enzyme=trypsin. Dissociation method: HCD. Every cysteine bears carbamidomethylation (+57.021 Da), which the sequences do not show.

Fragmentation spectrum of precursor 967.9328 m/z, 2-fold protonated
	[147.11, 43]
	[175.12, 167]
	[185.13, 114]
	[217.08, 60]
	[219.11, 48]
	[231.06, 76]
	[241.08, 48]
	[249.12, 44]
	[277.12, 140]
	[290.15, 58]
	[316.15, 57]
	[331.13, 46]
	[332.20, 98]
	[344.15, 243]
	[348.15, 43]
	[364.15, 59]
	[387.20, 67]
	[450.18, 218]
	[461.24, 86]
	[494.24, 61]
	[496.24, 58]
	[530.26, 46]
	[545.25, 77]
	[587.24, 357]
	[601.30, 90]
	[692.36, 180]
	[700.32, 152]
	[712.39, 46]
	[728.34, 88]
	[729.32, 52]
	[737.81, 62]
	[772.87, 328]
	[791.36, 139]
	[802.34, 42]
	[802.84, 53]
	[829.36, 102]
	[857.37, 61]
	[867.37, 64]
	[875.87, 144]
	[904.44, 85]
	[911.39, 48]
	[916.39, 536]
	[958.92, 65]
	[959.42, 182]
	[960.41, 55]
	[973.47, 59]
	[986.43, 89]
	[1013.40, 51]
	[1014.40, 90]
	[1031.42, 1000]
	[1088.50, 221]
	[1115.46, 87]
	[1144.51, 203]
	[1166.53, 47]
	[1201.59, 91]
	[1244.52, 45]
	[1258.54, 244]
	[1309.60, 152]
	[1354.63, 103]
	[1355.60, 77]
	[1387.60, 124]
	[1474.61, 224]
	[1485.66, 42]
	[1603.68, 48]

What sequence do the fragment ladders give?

The precursor is at m/z 967.9328, its charge is 2+, and its neutral mass is 1933.851 Da.

y series, read from the C-terminus, starting from water plus a proton (19.018):
y1 175.12: +156.10 = R
y2 290.15: +115.03 = D
y3 450.18: +160.03 = C(+57.02)
y4 587.24: +137.06 = H
y5 700.32: +113.08 = L/I
y6 829.36: +129.04 = E
y7 916.39: +87.03 = S
y8 1031.42: +115.03 = possibly D
y9 1144.51: +113.09 = L/I
y10 1258.54: +114.03 = N
y11 1387.60: +129.06 = E
y12 1474.61: +87.01 = S
Gap from the last y ion to MH+: 460.25 = an unassigned stretch

b series, read from the N-terminus, beginning at a proton (1.007):
b2 185.13: +184.12 = a gap, perhaps A + L/I
b3 332.20: +147.07 = F
b4 461.24: +129.04 = E
b? 791.36: +330.12 = an unassigned stretch
b? 904.44: +113.08 = L/I

Reading, N- to C-terminus: [gap 184.12]FESENL[gap 115.03]SELHCDR (unresolved stretches are given as masses). I and L are not distinguished.

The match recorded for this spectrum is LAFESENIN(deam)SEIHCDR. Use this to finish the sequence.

- LA: calculated 184.121, observed 184.12
- N(deam): calculated 115.027, observed 115.03
The peptide's calculated mass is 1933.848 Da.

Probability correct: 99%
Fragment ions:
mz,ion
175.12,y1
185.13,b2
217.08,int ES
219.11,int AF
249.12,int FE-CO
277.12,int FE
290.15,y2
316.15,int IN(deam)S
331.13,int SEN
332.20,b3
348.15,int AFE
364.15,int FES
450.18,y3
461.24,b4
530.26,b5-H2O
587.24,y4
700.32,y5
737.81,y12++
791.36,b7
802.34,y13++
802.84,y13++ isotope
829.36,y6
867.37,y14-NH3++
875.87,y14++
904.44,b8
911.39,y15++
916.39,y7
958.92,precursor-H2O++
959.42,precursor-NH3++
1013.40,y8-H2O
1014.40,y8-NH3
1031.42,y8
1088.50,b10-H2O
1144.51,y9
1258.54,y10
1387.60,y11
1474.61,y12
1485.66,b13
1603.68,y13